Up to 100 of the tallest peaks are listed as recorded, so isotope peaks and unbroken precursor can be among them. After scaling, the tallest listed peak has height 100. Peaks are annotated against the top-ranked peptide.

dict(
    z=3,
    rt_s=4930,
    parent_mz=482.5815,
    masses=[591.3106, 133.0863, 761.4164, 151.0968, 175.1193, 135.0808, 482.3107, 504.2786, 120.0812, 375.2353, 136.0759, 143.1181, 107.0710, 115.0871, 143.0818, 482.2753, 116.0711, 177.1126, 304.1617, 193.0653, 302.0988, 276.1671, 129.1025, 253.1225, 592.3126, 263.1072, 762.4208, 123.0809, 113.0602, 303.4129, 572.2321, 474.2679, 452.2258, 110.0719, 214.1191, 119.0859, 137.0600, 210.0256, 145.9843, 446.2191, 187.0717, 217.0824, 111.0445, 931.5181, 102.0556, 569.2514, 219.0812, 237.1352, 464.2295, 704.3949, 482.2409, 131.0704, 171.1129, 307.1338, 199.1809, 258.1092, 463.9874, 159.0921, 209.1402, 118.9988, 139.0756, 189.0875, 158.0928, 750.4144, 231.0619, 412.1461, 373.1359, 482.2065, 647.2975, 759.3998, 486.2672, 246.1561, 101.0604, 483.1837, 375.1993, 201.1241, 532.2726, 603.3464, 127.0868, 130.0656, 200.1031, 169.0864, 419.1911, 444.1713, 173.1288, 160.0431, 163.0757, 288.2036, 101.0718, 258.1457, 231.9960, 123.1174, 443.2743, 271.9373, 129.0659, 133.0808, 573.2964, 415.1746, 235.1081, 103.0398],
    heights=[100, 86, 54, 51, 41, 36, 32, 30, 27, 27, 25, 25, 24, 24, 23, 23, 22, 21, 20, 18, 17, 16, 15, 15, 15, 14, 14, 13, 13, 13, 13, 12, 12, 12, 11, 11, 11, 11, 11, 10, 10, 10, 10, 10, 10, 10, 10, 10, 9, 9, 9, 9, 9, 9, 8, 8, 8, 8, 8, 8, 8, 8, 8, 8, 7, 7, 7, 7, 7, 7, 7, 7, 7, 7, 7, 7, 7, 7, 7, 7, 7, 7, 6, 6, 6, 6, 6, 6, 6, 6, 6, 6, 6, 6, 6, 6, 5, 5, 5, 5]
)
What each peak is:
175.1193,y1 +R
288.2036,y2 +L
375.2353,y3 +S
504.2786,y4 +E
591.3106,y5 +S
704.3949,y6 +L
761.4164,y7 +G
931.5181,y9 +GL
143.0818,b2 +AA
258.1092,b3 +D
373.1359,b4 +D
444.1713,b5 +A
572.2321,b7 +AG
158.0928,y1-NH3
486.2672,y4-H2O
573.2964,y5-H2O
115.0871,a2
200.1031,int. AAG
258.1457,int. GLS
302.0988,int. ADD
102.0556,immonium E
592.3126,y5 isotope
762.4208,y7 isotope
Call: AADDAAGLGLSESLR - 0.99
Modified residues: none
Elemental formula: C59H100N18O24
Error: +4.8 ppm
Bonds covered: 13 of 14
Protein: Flagellin (hag, A0A0S4KVJ2)
Organism: Candidatus Nitrospira
Neutral mass: 1444.723 Da

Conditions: The sample under study is from Candidatus Nitrospira inopinata. The digesting enzyme was trypsin. Recorded with HCD fragmentation (instrument: Q Exactive HF).